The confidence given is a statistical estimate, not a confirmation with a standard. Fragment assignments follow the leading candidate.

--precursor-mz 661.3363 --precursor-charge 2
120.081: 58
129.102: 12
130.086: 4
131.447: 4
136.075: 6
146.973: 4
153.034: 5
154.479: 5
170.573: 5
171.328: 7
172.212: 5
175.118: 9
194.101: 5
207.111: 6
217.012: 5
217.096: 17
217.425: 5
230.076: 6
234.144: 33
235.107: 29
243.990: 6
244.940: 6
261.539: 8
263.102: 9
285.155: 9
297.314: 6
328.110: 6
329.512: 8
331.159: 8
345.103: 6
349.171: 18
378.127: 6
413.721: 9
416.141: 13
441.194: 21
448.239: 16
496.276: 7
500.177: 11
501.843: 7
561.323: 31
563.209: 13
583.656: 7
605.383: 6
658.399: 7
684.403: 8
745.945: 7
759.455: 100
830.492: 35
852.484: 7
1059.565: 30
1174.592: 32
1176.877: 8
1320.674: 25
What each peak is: 234.144 y2 | 349.171 y3 | 448.239 y4 | 561.323 y5 | 759.455 y7 | 830.492 y8 | 1059.565 y10 | 1174.592 y11 | 263.102 b2 | 378.127 b3 | 563.209 b5 | 129.102 y1-18 | 130.086 y1-17 | 331.159 y3-18 | 235.107 a2 | 230.076 internal DN | 285.155 internal NAV | 345.103 internal DDN | 416.141 internal DDNA | 120.081 imm F
Leading candidate: FDDNAVVLVDSK (confidence 0.99)
Formula: C58H92N14O21; Monoisotopic mass: 1320.6561 Da; Error: +1.4 ppm; Share of listed intensity explained: 65%

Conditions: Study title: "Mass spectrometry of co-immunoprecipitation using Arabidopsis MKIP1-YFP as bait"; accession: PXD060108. This one is from Arabidopsis thaliana. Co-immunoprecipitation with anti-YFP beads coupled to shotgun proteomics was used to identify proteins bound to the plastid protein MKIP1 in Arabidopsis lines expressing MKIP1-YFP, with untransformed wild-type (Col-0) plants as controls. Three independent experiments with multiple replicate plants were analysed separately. Peptides were produced with trypsin as the protease. Instrument | Q Exactive. Peaks come from MaxQuant's processed lists, in which most multiply charged fragments are given as 1+.